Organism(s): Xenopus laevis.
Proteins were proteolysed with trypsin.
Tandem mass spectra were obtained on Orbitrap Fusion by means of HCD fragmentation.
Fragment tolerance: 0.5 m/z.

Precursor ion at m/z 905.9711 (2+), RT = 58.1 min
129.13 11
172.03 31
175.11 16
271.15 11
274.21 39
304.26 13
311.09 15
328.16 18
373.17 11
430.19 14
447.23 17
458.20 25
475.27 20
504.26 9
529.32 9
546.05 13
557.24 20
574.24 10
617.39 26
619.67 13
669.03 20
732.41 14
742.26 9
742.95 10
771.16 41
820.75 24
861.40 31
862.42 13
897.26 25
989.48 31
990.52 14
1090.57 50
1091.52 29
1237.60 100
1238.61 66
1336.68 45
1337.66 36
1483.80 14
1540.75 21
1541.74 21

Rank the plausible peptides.
GNVGFVFTKEDLTEVR (secure)

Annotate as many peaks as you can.
175.11  y1
274.21  y2
504.26  y4
617.39  y5
732.41  y6
861.40  y7
989.48  y8
1090.57  y9
546.05  y9^2
1237.60  y10
1336.68  y11
669.03  y11^2
1483.80  y12
742.26  y12^2
1540.75  y13
771.16  y13^2
820.75  y14^2
172.03  b2
271.15  b3
328.16  b4
475.27  b5
574.24  b6
311.09  b4-NH3
458.20  b5-NH3
557.24  b6-NH3
447.23  a5
897.26  precursor-H2O^2
862.42  y7+i
990.52  y8+i
1091.52  y9+i
1238.61  y10+i
1337.66  y11+i
1541.74  y13+i

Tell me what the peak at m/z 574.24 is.
You are looking at b6 at m/z 574.24, which corresponds to the first 6 residues (GNVGFV), charge 1+.